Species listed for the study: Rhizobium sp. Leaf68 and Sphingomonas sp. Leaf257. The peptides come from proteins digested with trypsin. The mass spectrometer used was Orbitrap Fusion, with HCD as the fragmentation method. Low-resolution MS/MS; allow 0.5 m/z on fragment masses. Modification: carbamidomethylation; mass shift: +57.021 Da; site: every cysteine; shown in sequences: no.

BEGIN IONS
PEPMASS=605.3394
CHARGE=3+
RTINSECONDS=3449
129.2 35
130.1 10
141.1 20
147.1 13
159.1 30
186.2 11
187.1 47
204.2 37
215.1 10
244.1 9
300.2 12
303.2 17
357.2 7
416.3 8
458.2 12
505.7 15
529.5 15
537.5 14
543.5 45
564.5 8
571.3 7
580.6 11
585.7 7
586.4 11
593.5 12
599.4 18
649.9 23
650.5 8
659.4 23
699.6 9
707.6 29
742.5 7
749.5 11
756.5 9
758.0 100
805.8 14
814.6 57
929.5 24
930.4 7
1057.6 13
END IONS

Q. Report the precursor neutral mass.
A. 1812.996 Da; that is (m/z − 1.00728) times 3.

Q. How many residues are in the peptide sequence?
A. Number of residues: 17.

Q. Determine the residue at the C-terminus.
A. K (lysine).

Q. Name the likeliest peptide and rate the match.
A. GELTDKIKGNVNELVGK
Estimated confidence: very high, 99%

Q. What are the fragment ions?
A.
129.2  y_1-H2O+
147.1  y_1+
159.1  a_2+
186.2  y_2-H2O+
187.1  b_2+
204.2  y_2+
300.2  b_3+
303.2  y_3+
416.3  y_4+
505.7  y_14+++
529.5  y_10++
543.5  y_15+++
585.7  y_11++
599.4  precursor-H2O+++
649.9  y_12++
659.4  y_6+
707.6  y_13++
756.5  b_14++
758.0  y_14++
814.6  y_15++
929.5  y_9+
930.4  y_9+ iso1
1057.6  y_10+

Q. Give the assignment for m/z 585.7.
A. m/z 585.7 represents y_11++, namely the last 11 residues (IKGNVNELVGK), charge 2+.